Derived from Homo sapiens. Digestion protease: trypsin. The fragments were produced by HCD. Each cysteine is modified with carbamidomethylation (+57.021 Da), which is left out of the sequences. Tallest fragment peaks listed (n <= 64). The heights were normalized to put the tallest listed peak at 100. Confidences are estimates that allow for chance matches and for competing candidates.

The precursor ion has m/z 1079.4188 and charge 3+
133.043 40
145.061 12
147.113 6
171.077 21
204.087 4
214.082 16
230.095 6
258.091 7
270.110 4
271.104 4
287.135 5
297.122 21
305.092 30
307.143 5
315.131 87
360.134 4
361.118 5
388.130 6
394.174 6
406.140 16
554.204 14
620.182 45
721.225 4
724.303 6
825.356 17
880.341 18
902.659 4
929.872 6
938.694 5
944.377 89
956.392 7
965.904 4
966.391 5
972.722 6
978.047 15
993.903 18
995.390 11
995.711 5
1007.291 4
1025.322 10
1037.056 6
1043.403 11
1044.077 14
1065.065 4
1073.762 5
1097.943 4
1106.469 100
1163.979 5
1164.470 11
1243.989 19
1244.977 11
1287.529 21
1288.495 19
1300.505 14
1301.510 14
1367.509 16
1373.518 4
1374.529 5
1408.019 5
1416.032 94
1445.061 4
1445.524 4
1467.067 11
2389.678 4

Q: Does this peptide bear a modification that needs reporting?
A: Negative.

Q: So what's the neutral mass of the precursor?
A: The expression (m/z − 1.00728) × 3 evaluates to 3235.235 Da.

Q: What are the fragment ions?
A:
* 147.113 = y1 +K
* 307.143 = y2 +C
* 394.174 = y3 +S
* 554.204 = y4 +C
* 724.303 = y6 +GL
* 825.356 = y7 +T
* 956.392 = y8 +M
* 1373.518 = y11 +CEQ
* 880.341 = y14++ +RDD
* 929.872 = y15++ +V
* 993.903 = y17++ +GA
* 1106.469 = y19++ +PQ
* 1163.979 = y20++ +D
* 1243.989 = y21++ +C
* 1287.529 = y22++ +S
* 1367.509 = y23++ +C
* 1416.032 = y24++ +P
* 978.047 = y25+++ +T
* 145.061 = b2 +SG
* 305.092 = b3 +C
* 406.140 = b4 +T
* 1025.322 = b9
* 1097.943 = y19-NH3++
* 388.130 = b4-H2O
* 1007.291 = b9-H2O
* 230.095 = int PC-CO
* 258.091 = int PC
* 620.182 = int PCSCD
* 133.043 = C(cam) immonium
* 1164.470 = y20++ 13C
* 1374.529 = y11 13C

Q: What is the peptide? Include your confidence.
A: SGCTPCSCDPQGAVRDDCEQMTGLCSCK [99%]